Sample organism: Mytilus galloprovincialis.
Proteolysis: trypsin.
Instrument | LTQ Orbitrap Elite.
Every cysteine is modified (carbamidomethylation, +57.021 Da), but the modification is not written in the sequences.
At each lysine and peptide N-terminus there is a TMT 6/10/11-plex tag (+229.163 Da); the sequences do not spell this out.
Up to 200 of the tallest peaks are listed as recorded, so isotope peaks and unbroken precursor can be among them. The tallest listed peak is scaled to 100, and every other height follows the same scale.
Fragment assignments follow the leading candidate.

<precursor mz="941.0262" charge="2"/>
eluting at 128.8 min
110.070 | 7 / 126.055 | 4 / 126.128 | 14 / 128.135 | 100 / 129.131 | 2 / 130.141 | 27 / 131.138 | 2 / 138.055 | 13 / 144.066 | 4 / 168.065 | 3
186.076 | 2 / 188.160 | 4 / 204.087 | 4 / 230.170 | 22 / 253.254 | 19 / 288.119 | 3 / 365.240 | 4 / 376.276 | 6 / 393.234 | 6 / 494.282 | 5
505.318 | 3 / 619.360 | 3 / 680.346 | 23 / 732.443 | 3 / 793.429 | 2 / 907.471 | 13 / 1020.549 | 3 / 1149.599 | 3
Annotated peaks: 126.128 [tag reporter], 128.135 [tag reporter], 129.131 [tag reporter], 130.141 [tag reporter], 131.138 [tag reporter], 230.170 [cleaved tag], 288.119 [TAD internal], 365.240 [a1], 376.276 [y1], 393.234 [b1], 494.282 [b2], 505.318 [y2], 619.360 [y3], 680.346 [b4], 732.443 [y4], 793.429 [b5], 907.471 [b6], 1020.549 [b7], 1149.599 [b8]
Match: YTADINLELNEK - very high, 99%
Modifications: only the fixed ones | Formula: C78[13C]8H139N17[15N]2O27 | Explained intensity: 81% | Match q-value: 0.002 | From protein: Vitellogenin domain-containing protein (MGAL_10B068583, A0A8B6DJL7) | Residues: 1022-1033